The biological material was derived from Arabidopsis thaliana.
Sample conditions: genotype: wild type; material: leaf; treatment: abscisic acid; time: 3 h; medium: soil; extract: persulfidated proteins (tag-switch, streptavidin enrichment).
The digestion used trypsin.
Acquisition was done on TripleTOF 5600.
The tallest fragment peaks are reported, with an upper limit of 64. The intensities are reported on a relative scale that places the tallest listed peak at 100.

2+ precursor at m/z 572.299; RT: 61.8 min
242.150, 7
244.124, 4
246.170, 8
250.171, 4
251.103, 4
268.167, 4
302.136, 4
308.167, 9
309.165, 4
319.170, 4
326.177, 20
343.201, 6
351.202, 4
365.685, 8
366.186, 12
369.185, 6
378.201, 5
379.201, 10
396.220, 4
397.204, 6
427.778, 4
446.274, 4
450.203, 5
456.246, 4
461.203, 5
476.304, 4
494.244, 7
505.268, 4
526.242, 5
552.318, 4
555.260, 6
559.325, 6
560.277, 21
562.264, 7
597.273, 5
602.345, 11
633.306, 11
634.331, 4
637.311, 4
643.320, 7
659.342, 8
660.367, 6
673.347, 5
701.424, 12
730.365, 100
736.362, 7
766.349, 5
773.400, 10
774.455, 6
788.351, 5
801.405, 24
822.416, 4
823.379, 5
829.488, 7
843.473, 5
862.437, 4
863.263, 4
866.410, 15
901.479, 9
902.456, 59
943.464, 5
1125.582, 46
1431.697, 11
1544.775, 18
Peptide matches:
1. QLTAPAGWSGR (almost certain, 99%)
Calculated mass: 1142.5833 Da | Matched intensity: 40% | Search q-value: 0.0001 | Order not shown by the fragments: Q1-L2, G7-W8, S9-R11
Marked peaks:
y7: 730.365
y9: 902.456
y8: 801.405
b3-NH3: 326.177
y6: 633.306
y7^2+: 365.685
y5: 562.264
b2: 242.150
b3: 343.201
b4-NH3: 397.204
y3: 319.170
b4-H2O: 396.220